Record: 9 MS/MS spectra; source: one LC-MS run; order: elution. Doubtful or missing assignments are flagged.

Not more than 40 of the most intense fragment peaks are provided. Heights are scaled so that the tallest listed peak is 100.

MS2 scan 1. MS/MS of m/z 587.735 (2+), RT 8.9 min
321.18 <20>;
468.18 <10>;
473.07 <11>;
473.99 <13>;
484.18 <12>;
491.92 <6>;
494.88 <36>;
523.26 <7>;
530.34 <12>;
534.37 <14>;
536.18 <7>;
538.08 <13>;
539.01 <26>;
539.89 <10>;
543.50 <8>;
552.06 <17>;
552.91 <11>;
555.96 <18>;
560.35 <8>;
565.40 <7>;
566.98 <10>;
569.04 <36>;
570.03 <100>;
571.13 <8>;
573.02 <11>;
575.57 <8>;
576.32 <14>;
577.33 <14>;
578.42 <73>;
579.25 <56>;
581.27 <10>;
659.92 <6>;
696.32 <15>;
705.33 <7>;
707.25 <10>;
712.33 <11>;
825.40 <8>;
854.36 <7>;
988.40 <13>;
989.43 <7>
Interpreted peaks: 321.18 is y3 | 484.18 is y4 | 712.33 is y6 | 988.40 is y8 | 494.88 is y8²⁺ | 854.36 is b7 | 578.42 is precursor-H2O²⁺ | 989.43 is y8 13C
Proposed peptide: ADM[Oxidation]EDLM[Dioxidation]SSK
Certainty: highly likely
Other contenders: none found
Monoisotopic mass: 1173.4530 Da
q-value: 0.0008
Protein: Myosin-10 (MYH10, P35580)

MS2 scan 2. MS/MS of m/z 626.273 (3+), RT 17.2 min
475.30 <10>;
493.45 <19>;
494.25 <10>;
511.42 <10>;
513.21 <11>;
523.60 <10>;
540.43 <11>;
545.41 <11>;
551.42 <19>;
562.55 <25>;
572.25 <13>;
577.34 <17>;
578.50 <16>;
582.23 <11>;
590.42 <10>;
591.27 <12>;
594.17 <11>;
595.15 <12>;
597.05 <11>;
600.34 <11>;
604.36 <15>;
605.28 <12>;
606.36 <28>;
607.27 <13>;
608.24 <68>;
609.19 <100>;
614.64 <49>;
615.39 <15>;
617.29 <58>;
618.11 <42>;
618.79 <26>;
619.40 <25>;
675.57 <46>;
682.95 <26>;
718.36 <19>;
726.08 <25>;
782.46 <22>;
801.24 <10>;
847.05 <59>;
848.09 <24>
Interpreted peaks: 801.24 is y7 | 540.43 is y9²⁺ | 682.95 is y11²⁺ | 718.36 is y12²⁺ | 782.46 is y13²⁺ | 847.05 is y14²⁺ | 513.21 is b5
Proposed peptide: LAEQAERYDDM[Dioxidation]ASAM[Oxidation]K
Certainty: highly likely
Other contenders: none found
Monoisotopic mass: 1875.7979 Da
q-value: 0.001
Protein: 14-3-3 protein eta (YWHAH, Q04917)

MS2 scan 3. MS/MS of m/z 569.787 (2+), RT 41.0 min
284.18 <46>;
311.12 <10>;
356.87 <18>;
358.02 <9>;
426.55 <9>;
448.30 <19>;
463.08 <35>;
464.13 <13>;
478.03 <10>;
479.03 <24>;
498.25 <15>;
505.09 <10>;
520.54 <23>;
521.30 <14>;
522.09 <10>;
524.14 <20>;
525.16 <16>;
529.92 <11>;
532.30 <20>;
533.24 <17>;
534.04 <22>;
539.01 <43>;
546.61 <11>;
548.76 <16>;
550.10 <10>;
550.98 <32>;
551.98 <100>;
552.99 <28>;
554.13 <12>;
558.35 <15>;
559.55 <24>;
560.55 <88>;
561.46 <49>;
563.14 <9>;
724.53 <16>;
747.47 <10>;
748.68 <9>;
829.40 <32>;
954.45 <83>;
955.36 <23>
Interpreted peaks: 448.30 is y4 | 724.53 is y6 | 954.45 is y8 | 478.03 is y8²⁺ | 560.55 is precursor-H2O²⁺ | 955.36 is y8 13C
Proposed peptide: ALDDM[Dioxidation]ISTLK
Certainty: highly likely
Other contenders: none found
Monoisotopic mass: 1137.5587 Da
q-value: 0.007
Protein: T-complex protein 1 subunit gamma (CCT3, P49368)

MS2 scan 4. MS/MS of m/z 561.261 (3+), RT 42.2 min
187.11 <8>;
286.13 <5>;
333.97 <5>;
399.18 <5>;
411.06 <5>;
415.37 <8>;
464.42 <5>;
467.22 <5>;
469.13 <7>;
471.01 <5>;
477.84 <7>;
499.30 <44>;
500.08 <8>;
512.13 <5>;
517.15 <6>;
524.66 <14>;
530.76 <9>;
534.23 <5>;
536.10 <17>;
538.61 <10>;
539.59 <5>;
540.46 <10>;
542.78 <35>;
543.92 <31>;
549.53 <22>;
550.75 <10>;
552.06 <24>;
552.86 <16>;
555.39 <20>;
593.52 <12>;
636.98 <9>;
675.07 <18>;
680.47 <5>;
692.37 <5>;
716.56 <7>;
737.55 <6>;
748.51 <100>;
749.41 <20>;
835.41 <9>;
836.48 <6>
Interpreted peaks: 692.37 is y6 | 415.37 is y7²⁺ | 536.10 is y9²⁺ | 593.52 is y10²⁺ | 675.07 is y11²⁺ | 748.51 is y12²⁺ | 499.30 is y12³⁺ | 187.11 is b2 | 333.97 is b3 | 524.66 is b9²⁺ | 469.13 is a4 | 555.39 is precursor-H2O³⁺
Proposed peptide: GEM[Oxidation]M[Dioxidation]DLQHGSLFLR
Certainty: highly likely
Other contenders: none found
Monoisotopic mass: 1680.7600 Da
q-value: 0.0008
Protein: L-lactate dehydrogenase A chain (LDHA, P00338)

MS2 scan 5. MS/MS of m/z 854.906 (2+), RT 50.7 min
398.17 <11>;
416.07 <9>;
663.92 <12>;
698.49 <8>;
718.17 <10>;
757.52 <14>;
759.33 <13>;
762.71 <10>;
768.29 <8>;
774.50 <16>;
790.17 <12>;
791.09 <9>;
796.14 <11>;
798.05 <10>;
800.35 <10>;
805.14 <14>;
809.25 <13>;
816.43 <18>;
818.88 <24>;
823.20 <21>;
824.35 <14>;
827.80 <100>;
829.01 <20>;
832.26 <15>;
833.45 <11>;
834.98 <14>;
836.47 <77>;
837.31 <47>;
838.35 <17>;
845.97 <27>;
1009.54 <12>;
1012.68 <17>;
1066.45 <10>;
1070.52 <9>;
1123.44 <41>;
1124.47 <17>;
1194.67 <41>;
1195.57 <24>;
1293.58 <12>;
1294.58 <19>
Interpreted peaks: 768.29 is y6 | 1009.54 is y9 | 1066.45 is y10 | 1123.44 is y11 | 1194.67 is y12 | 1293.58 is y13 | 798.05 is y16²⁺ | 416.07 is b4 | 757.52 is b9 | 1070.52 is b12 | 398.17 is b4-H2O | 845.97 is precursor-H2O²⁺ | 1124.47 is y11 13C | 1195.57 is y12 13C
Proposed peptide: NDSVVAGGGAIEM[Dioxidation]ELSK
Certainty: highly likely
Other contenders: none found
Monoisotopic mass: 1707.7985 Da
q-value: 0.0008
Protein: T-complex protein 1 subunit eta (CCT7, Q99832)

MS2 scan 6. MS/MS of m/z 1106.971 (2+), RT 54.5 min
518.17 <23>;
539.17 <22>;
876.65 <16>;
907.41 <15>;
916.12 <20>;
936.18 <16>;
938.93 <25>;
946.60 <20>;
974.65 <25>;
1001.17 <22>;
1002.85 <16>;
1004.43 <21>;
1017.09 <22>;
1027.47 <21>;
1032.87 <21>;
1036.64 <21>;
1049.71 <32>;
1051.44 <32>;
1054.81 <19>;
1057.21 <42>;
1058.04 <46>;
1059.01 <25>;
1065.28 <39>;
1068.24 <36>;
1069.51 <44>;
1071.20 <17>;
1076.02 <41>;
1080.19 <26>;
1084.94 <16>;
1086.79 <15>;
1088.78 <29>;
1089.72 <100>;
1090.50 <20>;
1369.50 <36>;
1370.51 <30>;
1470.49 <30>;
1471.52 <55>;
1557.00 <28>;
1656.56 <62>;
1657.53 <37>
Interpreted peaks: 518.17 is y4 | 1004.43 is y9 | 1369.50 is y12 | 1470.49 is y13 | 1656.56 is y14 | 936.18 is y16²⁺ | 1049.71 is y18²⁺ | 539.17 is b5-H2O | 1370.51 is y12 13C | 1657.53 is y14 13C
Proposed peptide: DNLTLWTSDM[Dioxidation]QGDGEEQNK
Certainty: about even
Other contenders: none found

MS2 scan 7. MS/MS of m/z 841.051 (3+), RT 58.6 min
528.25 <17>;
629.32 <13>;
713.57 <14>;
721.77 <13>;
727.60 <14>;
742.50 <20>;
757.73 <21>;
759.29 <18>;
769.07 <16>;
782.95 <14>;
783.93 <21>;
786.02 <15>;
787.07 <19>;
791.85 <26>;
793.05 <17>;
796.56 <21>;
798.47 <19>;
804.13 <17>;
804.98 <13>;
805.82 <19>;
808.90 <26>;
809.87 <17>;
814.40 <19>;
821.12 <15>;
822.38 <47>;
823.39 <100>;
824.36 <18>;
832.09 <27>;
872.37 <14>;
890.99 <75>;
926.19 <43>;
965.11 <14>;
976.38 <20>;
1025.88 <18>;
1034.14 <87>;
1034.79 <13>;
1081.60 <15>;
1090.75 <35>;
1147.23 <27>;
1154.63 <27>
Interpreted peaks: 629.32 is y4 | 926.19 is y15²⁺ | 976.38 is y16²⁺ | 1034.14 is y17²⁺ | 1090.75 is y18²⁺ | 727.60 is y18³⁺ | 1147.23 is y19²⁺ | 742.50 is b7
Proposed peptide: LDILDTAGQEEFGAM[Oxidation]REQYM[Dioxidation]R
Certainty: less likely
Other contenders: none found

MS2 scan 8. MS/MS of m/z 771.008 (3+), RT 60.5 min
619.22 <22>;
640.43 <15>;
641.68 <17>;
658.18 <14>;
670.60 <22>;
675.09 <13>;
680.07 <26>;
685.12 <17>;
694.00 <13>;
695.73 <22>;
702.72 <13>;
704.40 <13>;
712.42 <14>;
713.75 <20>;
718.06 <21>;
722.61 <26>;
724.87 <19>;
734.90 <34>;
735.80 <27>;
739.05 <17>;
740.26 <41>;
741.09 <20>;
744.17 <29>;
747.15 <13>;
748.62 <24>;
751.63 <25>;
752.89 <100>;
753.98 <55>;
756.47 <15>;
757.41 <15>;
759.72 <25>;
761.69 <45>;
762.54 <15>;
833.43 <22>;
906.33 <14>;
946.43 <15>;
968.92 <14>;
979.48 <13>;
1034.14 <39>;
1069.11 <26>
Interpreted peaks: 704.40 is y6 | 833.43 is y7 | 946.43 is y8 | 979.48 is b8 | 619.22 is b10²⁺ | 740.26 is b12²⁺ | 1069.11 is b18²⁺
Proposed peptide: M[Dioxidation]AQQM[Oxidation]LDLEEQLEEEEAAR
Certainty: less likely
Other contenders: none found

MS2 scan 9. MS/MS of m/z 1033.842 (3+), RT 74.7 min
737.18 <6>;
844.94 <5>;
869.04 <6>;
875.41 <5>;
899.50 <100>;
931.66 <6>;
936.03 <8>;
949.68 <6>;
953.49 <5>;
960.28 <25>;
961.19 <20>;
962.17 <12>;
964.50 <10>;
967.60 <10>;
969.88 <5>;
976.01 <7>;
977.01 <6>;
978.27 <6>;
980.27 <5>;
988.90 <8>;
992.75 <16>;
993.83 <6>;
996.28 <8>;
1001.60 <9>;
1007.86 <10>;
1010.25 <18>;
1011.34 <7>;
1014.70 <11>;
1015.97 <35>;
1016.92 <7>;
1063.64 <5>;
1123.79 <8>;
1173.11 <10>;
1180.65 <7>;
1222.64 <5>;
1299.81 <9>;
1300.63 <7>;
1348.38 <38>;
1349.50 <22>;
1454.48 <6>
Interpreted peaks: 964.50 is y8 | 960.28 is y19²⁺ | 1010.25 is y20²⁺ | 1123.79 is y22²⁺ | 1173.11 is y23²⁺ | 1222.64 is y24²⁺ | 1299.81 is y26²⁺ | 1348.38 is y27²⁺ | 899.50 is y27³⁺ | 1180.65 is b12 | 1063.64 is b11-H2O | 967.60 is b21-H2O²⁺ or y29³⁺
Proposed peptide: EAGFPPGVVNIVPGYGPTAGAAISSHM[Dioxidation]DIDK
Certainty: less likely
Other contenders: none found

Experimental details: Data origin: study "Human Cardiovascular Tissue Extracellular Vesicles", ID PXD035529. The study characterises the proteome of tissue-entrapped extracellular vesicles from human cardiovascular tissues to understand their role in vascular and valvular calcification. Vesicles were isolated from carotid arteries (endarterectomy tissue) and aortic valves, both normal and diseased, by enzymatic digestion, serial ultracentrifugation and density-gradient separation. Sample details: organism: Homo sapiens; material: carotid artery tissue extracellular vesicles. The digestion used trypsin. The spectra come from Orbitrap Fusion Lumos, and fragmentation was by CID. Fragments were measured at unit resolution, so match them within 0.5 m/z.